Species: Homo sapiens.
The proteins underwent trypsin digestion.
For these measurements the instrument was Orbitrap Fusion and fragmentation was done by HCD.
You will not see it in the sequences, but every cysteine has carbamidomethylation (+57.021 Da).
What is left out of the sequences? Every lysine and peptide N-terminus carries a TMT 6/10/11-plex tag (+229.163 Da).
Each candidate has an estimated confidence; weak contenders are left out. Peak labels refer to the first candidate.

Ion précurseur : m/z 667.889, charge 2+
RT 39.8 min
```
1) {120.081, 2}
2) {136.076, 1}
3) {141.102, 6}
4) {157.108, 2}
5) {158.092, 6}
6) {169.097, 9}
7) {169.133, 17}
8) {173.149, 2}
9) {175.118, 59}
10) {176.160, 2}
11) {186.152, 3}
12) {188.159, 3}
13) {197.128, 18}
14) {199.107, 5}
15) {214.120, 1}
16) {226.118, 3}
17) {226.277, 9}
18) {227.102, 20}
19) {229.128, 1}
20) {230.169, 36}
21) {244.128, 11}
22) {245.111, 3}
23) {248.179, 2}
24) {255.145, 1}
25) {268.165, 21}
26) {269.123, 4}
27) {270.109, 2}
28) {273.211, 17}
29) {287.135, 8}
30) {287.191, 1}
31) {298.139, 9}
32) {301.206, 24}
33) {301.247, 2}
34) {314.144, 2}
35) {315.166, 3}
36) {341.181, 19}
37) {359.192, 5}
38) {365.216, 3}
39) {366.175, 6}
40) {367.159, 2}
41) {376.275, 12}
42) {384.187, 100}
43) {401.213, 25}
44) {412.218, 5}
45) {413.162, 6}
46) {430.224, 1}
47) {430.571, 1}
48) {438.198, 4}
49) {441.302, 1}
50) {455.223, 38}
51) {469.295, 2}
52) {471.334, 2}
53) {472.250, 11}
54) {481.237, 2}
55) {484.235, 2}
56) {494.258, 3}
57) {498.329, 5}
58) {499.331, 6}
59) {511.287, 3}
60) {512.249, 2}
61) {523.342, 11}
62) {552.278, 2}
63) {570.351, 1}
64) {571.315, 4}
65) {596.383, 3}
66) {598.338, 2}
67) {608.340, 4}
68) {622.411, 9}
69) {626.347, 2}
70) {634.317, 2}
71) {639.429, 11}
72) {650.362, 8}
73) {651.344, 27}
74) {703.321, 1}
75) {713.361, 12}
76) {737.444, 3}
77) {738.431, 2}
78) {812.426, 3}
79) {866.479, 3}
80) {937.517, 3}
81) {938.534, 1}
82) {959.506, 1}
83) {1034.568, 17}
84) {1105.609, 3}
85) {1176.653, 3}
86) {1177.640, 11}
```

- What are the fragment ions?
  376.28 [y1 +K] | 523.34 [y2 +F] | 622.41 [y3 +V] | 737.44 [y4 +D] | 866.48 [y5 +E] | 937.52 [y6 +A] | 1034.57 [y7 +P] | 301.21 [b1 +A] | 469.30 [b3 +PA] | 598.34 [b4 +E] | 713.36 [b5 +D] | 812.43 [b6 +V] | 959.51 [b7 +F] | 273.21 [a1] | 441.30 [a3] | 120.08 [imm F] | 230.17 [whole tag]

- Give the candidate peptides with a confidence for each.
  APAEDVFK, 99%